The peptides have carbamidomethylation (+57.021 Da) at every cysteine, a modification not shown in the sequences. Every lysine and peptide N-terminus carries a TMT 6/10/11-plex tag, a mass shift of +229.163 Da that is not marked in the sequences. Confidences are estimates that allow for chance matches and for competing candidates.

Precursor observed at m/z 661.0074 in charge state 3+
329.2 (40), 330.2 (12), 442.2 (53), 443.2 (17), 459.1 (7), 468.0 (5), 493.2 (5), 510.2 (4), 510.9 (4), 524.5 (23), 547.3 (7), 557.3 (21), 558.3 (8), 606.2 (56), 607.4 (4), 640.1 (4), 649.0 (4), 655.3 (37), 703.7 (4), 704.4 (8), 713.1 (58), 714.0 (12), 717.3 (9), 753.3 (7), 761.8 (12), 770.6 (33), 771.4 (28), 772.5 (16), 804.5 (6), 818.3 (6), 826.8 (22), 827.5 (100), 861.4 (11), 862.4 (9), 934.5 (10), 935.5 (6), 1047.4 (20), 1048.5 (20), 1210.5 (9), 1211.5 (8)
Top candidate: IQDMSGWYLTDLPGR
Confidence: 0.99
Modified residues: only the fixed ones; Elemental formula: C86[13C]4H138N21[15N]O26S; Theoretical neutral mass: 1979.9978 Da; Mass error: +1.3 ppm; Share of listed intensity explained: 60%; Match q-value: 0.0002; Protein match: Laminin subunit alpha-2 (LAMA2, P24043); Location: 537-551; Organism: Homo sapiens; Measured neutral mass: 1980.000 Da
Peaks accounted for:
- 713.1: b10(2+)
- 606.2: b8(2+)
- 442.2: y4
- 329.2: y3
- 655.3: precursor-18(3+)
- 770.6: b11(2+)
- 524.5: b7(2+)
- 826.8: b12(2+)
- 557.3: y5
- 1047.4: b7
- 861.4: b6
- 934.5: y8
- 1210.5: b8
- 717.3: b4
- 1211.5: b8 13C
- 753.3: y7-18
- 935.5: y8 13C
- 804.5: b5
- 468.0: y8(2+)

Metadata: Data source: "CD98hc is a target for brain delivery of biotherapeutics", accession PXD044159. Sample source (organism): Homo sapiens. The digestion used trypsin. Spectra were acquired by CID fragmentation; the instrument was Orbitrap Fusion. Expect fragment mass errors of up to 0.5 m/z.